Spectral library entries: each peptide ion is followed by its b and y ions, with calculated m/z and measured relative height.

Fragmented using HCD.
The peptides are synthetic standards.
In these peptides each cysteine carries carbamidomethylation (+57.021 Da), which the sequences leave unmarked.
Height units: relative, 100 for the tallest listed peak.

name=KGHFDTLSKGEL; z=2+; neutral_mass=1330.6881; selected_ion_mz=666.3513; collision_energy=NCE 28
(132.10,3) "y(1)"
(186.12,4) "b(2)"
(261.14,2) "y(2)"
(318.17,4) "y(3)"
(323.18,17) "b(3)"
(443.72,3) "b(8)²⁺"
(446.26,15) "y(4)"
(470.25,11) "b(4)"
(507.77,25) "b(9)²⁺"
(533.29,14) "y(5)"
(536.28,18) "b(10)²⁺"
(573.79,38) "y(10)²⁺"
(585.28,18) "b(5)"
(600.80,100) "b(11)²⁺"
(602.30,18) "y(11)²⁺"
(646.38,4) "y(6)"
(686.33,5) "b(6)"
(747.42,10) "y(7)"
(799.41,21) "b(7)"
(862.45,9) "y(8)"
(886.44,26) "b(8)"
(1009.52,13) "y(9)"
(1014.54,12) "b(9)"
(1071.56,4) "b(10)"
(1146.58,3) "y(10)"
(1203.60,4) "y(11)"

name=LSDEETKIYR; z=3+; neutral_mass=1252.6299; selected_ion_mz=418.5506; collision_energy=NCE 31
(175.12,12) "y(1)"
(201.12,6) "b(2)"
(338.18,15) "y(2)"
(340.71,7) "y(5)²⁺"
(405.23,6) "y(6)²⁺"
(451.27,21) "y(3)"
(469.75,25) "y(7)²⁺"
(527.26,36) "y(8)²⁺"
(570.78,100) "y(9)²⁺"
(579.36,16) "y(4)"
(680.41,28) "y(5)"
(803.38,2) "b(7)"
(809.45,20) "y(6)"
(938.49,9) "y(7)"

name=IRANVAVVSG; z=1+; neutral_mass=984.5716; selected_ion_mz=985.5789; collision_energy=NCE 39
(163.07,15) "y(2)"
(262.14,20) "y(3)"
(270.19,100) "b(2)"
(341.23,24) "b(3)"
(455.27,86) "b(4)"
(554.34,39) "b(5)"
(625.38,59) "b(6)"
(724.45,43) "b(7)"
(823.51,17) "b(8)"
(872.49,26) "y(9)"

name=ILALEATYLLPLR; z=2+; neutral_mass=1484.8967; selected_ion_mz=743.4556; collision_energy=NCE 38
(175.12,65) "y(1)"
(227.18,100) "b(2)"
(298.21,50) "b(3)"
(385.26,33) "y(3)"
(498.34,21) "y(4)"
(774.49,21) "y(6)"
(875.53,31) "y(7)"
(946.57,51) "y(8)"
(1075.61,45) "y(9)"
(1188.70,21) "y(10)"
(1259.74,35) "y(11)"

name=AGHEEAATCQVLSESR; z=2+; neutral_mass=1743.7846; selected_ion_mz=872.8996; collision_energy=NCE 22
(262.15,18) "y(2)"
(266.12,20) "b(3)"
(391.19,7) "y(3)"
(395.17,24) "b(4)"
(478.23,28) "y(4)"
(524.21,29) "b(5)"
(591.31,25) "y(5)"
(595.25,31) "b(6)"
(666.28,33) "b(7)"
(690.38,7) "y(6)"
(767.33,16) "b(8)"
(808.87,100) "y(14)²⁺"
(818.44,7) "y(7)"
(837.38,7) "y(15)²⁺"
(927.36,9) "b(9)"
(978.47,27) "y(8)"
(1055.42,5) "b(10)"
(1079.52,41) "y(9)"
(1150.55,38) "y(10)"
(1154.49,20) "b(11)"
(1221.59,33) "y(11)"
(1267.57,26) "b(12)"
(1350.63,28) "y(12)"
(1479.67,22) "y(13)"
(1483.65,5) "b(14)"

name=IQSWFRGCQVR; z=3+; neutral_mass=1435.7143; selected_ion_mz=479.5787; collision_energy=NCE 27
(175.12,10) "y(1)"
(242.15,11) "b(2)"
(329.18,1) "b(3)"
(388.20,2) "y(6)²⁺"
(461.74,5) "y(7)²⁺"
(554.78,6) "y(8)²⁺"
(598.29,100) "y(9)²⁺"
(619.30,7) "y(5)"
(662.32,46) "y(10)²⁺"
(662.33,46) "b(5)"

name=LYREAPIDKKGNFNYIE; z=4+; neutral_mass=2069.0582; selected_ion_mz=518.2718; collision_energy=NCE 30
(148.06,100) "y(1)"
(217.13,1) "b(3)²⁺"
(261.14,4) "y(2)"
(277.15,3) "b(2)"
(281.65,1) "b(4)²⁺"
(317.17,7) "b(5)²⁺"
(365.70,58) "b(6)²⁺"
(422.24,6) "b(7)²⁺"
(433.26,2) "b(3)"
(479.75,5) "b(8)²⁺"
(511.61,1) "b(13)³⁺"
(543.80,1) "b(9)²⁺"
(549.63,11) "b(14)³⁺"
(562.30,3) "b(4)"
(598.64,19) "y(15)³⁺"
(603.98,17) "b(15)³⁺"
(607.85,2) "b(10)²⁺"
(633.34,28) "b(5)"
(636.36,2) "b(11)²⁺"
(641.68,1) "b(16)³⁺"
(693.38,2) "b(12)²⁺"
(719.37,1) "y(12)²⁺"
(730.39,2) "b(6)"
(766.91,4) "b(13)²⁺"
(823.94,18) "b(14)²⁺"
(843.47,5) "b(7)"
(897.46,3) "y(15)²⁺"
(905.47,16) "b(15)²⁺"
(958.50,8) "b(8)"
(1086.59,1) "b(9)"
(1214.69,1) "b(10)"

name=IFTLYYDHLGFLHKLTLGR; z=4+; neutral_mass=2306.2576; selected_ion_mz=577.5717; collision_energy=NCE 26
(175.12,1) "y(1)"
(261.16,14) "b(2)"
(344.23,2) "y(6)²⁺"
(362.21,3) "b(3)"
(412.76,2) "y(7)²⁺"
(446.27,2) "y(4)"
(464.61,2) "y(12)³⁺"
(469.30,1) "y(8)²⁺"
(557.31,3) "y(14)³⁺"
(559.36,4) "y(5)"
(571.35,5) "y(10)²⁺"
(611.67,25) "y(15)³⁺"
(627.89,3) "y(11)²⁺"
(649.36,18) "y(16)³⁺"
(683.04,100) "y(17)³⁺"
(687.45,3) "y(6)"
(696.42,3) "y(12)²⁺"
(732.07,38) "y(18)³⁺"
(753.93,5) "y(13)²⁺"
(801.42,1) "b(6)"
(824.51,1) "y(7)"
(835.46,11) "y(14)²⁺"
(916.99,16) "y(15)²⁺"
(973.54,3) "y(16)²⁺"
(1024.06,1) "y(17)²⁺"
(1223.61,1) "b(10)"

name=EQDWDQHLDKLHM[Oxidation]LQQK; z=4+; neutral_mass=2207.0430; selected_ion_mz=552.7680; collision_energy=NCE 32
(147.11,39) "y(1)"
(258.11,9) "b(2)"
(275.17,11) "y(2)"
(386.21,3) "y(9)³⁺"
(400.71,15) "y(6)²⁺"
(403.23,4) "y(3)"
(457.25,6) "y(7)²⁺"
(469.59,25) "y(11)³⁺"
(512.28,17) "y(12)³⁺"
(521.30,17) "y(8)²⁺"
(550.62,100) "y(13)³⁺"
(578.81,16) "y(9)²⁺"
(612.65,54) "y(14)³⁺"
(635.35,38) "y(10)²⁺"
(645.30,21) "b(15)³⁺"
(650.99,84) "y(15)³⁺"
(663.35,20) "y(5)"
(687.99,26) "b(16)³⁺"
(703.88,30) "y(11)²⁺"
(767.91,6) "y(12)²⁺"
(800.41,15) "y(6)"
(825.43,20) "y(13)²⁺"
(913.49,5) "y(7)"

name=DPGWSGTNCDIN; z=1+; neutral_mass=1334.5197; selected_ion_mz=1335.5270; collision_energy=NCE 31
(270.11,62) "b(3)"
(456.19,62) "b(4)"
(543.22,100) "b(5)"
(701.29,75) "b(7)"
(793.31,27) "y(7)"
(815.33,41) "b(8)"
(880.35,46) "y(8)"
(975.36,60) "b(9)"
(1090.39,83) "b(10)"
(1203.47,62) "b(11)"

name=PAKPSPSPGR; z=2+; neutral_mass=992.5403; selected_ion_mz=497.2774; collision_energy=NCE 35
(169.10,13) "b(2)"
(175.12,15) "y(1)"
(297.19,12) "b(3)"
(329.19,2) "y(3)"
(349.19,4) "y(7)²⁺"
(413.23,16) "y(8)²⁺"
(416.23,2) "y(4)"
(513.28,4) "y(5)"
(600.31,8) "y(6)"
(697.36,100) "y(7)"
(825.46,3) "y(8)"
(896.49,3) "y(9)"

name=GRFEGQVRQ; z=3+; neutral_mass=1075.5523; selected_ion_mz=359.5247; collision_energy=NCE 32
(147.08,25) "y(1)"
(214.13,84) "b(2)"
(303.18,61) "y(2)"
(361.20,43) "b(3)"
(402.25,100) "y(3)"
(465.75,3) "b(8)²⁺"
(490.24,38) "b(4)"
(530.30,14) "y(4)"
(547.26,27) "b(5)"
(587.33,18) "y(5)"
(675.32,12) "b(6)"

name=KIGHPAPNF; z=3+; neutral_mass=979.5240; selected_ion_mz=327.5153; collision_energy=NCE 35
(166.09,39) "y(1)"
(218.64,6) "b(4)²⁺"
(242.19,1) "b(2)"
(267.16,25) "b(5)²⁺"
(299.21,2) "b(3)"
(302.68,51) "b(6)²⁺"
(351.21,8) "b(7)²⁺"
(436.27,100) "b(4)"
(533.32,6) "b(5)"
(604.36,28) "b(6)"

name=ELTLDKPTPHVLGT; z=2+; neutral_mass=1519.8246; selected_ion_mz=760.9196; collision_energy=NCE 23
(120.07,1) "y(1)"
(177.09,1) "y(2)"
(243.13,12) "b(2)"
(290.17,6) "y(3)"
(344.18,14) "b(3)"
(389.24,6) "y(4)"
(399.22,1) "b(7)²⁺"
(457.27,4) "b(4)"
(475.28,2) "y(9)²⁺"
(526.30,2) "y(5)"
(532.79,1) "y(10)²⁺"
(566.80,76) "b(10)²⁺"
(572.29,12) "b(5)"
(589.33,5) "y(11)²⁺"
(616.34,100) "b(11)²⁺"
(623.35,18) "y(6)"
(639.86,22) "y(12)²⁺"
(672.88,70) "b(12)²⁺"
(696.40,4) "y(13)²⁺"
(700.39,4) "b(6)"
(701.39,40) "b(13)²⁺"
(724.40,2) "y(7)"
(797.44,1) "b(7)"
(821.45,23) "y(8)"
(898.49,9) "b(8)"
(949.55,12) "y(9)"
(995.54,1) "b(9)"
(1064.57,14) "y(10)"
(1132.60,8) "b(10)"
(1177.66,7) "y(11)"
(1231.67,8) "b(11)"
(1278.71,8) "y(12)"